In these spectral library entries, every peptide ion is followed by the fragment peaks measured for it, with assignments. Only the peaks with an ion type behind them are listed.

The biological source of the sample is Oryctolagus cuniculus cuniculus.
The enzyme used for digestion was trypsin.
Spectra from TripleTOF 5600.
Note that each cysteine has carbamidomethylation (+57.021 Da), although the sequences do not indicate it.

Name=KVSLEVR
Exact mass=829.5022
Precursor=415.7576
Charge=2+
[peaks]
158.091,4 = y1-NH3+
173.130,7 = int. SL-CO
175.121,6 = y1+
201.124,6 = int. SL
257.158,6 = y2-NH3+
274.187,26 = y2+
298.171,2 = b3-NH3+
403.225,3 = y3+
407.244,4 = parent-NH3++
585.330,2 = y5-H2O+
586.322,4 = y5-NH3+
603.349,100 = y5+
702.414,66 = y6+
$$$$
Probability correct: 99%

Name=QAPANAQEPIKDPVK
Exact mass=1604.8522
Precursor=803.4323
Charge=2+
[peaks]
129.101,22 = y1-H2O+
147.111,29 = y1+
172.109,22 = a2+
200.104,22 = b2+
283.141,71 = int. PAN
343.234,100 = y3+
354.176,36 = int. APAN
454.268,47 = y8-H2O++
458.262,31 = y4+
586.351,43 = y5+
611.280,22 = int. PANAQE
796.489,73 = y7+
925.540,14 = y8+
1124.636,14 = y10+
1238.664,14 = y11+
1246.608,22 = b12-NH3+
1406.787,43 = y13+
$$$$
Probability correct: 99%

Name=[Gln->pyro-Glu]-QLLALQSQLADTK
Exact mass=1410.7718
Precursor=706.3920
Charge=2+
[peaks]
130.087,19 = y1-NH3+
147.115,26 = y1+
248.161,28 = y2+
338.204,100 = b3+
363.184,38 = y3+
409.246,46 = b4+
434.220,25 = y4+
547.300,20 = y5+
675.354,22 = y6+
744.371,16 = y7-H2O+
762.390,48 = y7+
872.441,19 = y8-H2O+
873.446,26 = y8-NH3+
890.453,29 = y8+
1003.551,10 = y9+
1057.538,10 = y10-NH3+
$$$$
Probability correct: 99%

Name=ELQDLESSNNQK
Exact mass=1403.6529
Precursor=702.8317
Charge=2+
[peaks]
102.053,4 = a1+
215.136,78 = a2+
225.121,27 = b2-H2O+
243.133,11 = b2+
244.092,22 = int. QD
258.145,22 = y2-NH3+
275.172,13 = y2+
353.183,26 = b3-H2O+
371.186,11 = b3+
389.212,25 = y3+
468.205,33 = b4-H2O+
469.202,29 = b4-NH3+
486.218,22 = b4+
503.248,13 = y4+
590.294,11 = y5+
660.284,20 = y6-NH3+
677.319,100 = y6+
788.355,21 = y7-H2O+
806.370,80 = y7+
919.447,27 = y8+
1017.442,4 = y9-NH3+
1034.472,74 = y9+
1144.538,9 = y10-H2O+
1162.538,16 = y10+
$$$$
Probability correct: 99%

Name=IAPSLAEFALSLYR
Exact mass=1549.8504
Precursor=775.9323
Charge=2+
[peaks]
120.080,100 = Imm-F
136.076,37 = Imm-Y
157.134,21 = a2+
175.118,44 = y1+
185.128,21 = b2+
338.186,24 = y2+
369.217,33 = b4+
526.278,21 = y9-H2O++
538.301,18 = y4+
626.333,15 = y11-H2O++
651.377,27 = y5+
869.488,45 = y7+
998.550,76 = y8+
1069.561,66 = y9+
1182.666,37 = y10+
1269.677,49 = y11+
1366.736,18 = y12+
$$$$
Probability correct: 99%